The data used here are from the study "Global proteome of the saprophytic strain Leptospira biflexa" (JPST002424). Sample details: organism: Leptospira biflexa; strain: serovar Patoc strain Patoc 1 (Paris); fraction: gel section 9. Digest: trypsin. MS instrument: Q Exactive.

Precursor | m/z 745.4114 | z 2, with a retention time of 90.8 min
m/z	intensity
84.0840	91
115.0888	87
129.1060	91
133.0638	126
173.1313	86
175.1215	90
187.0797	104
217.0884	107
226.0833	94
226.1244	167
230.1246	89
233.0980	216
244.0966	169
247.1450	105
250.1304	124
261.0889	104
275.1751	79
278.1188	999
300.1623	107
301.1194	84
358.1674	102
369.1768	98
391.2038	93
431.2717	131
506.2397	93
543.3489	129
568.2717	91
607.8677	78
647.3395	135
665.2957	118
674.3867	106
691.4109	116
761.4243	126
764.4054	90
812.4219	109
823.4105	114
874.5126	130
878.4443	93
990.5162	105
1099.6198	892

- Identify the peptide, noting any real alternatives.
  #1 YNIPQISTGDILR: confident, 99%

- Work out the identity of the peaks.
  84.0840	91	n/a
115.0888	87	n/a
129.1060	91	n/a
133.0638	126	n/a
173.1313	86	n/a
175.1215	90	y1
187.0797	104	n/a
217.0884	107	n/a
226.0833	94	n/a
226.1244	167	internal PQ
230.1246	89	n/a
233.0980	216	n/a
244.0966	169	n/a
247.1450	105	n/a
250.1304	124	n/a
261.0889	104	b2-NH3
275.1751	79	n/a
278.1188	999	b2
300.1623	107	n/a
301.1194	84	n/a
358.1674	102	n/a
369.1768	98	n/a
391.2038	93	b3
431.2717	131	n/a
506.2397	93	n/a
543.3489	129	n/a
568.2717	91	n/a
607.8677	78	n/a
647.3395	135	n/a
665.2957	118	n/a
674.3867	106	y6
691.4109	116	n/a
761.4243	126	y7
764.4054	90	n/a
812.4219	109	n/a
823.4105	114	n/a
874.5126	130	y8
878.4443	93	n/a
990.5162	105	n/a
1099.6198	892	y10

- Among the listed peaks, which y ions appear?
  y1, y6, y7, y8 and y10.

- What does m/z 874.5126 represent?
  The peak at m/z 874.5126 is the ion y8, which here means the last 8 residues (ISTGDILR), charge 1+.

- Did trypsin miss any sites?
  Zero.

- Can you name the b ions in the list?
  b2 and b3.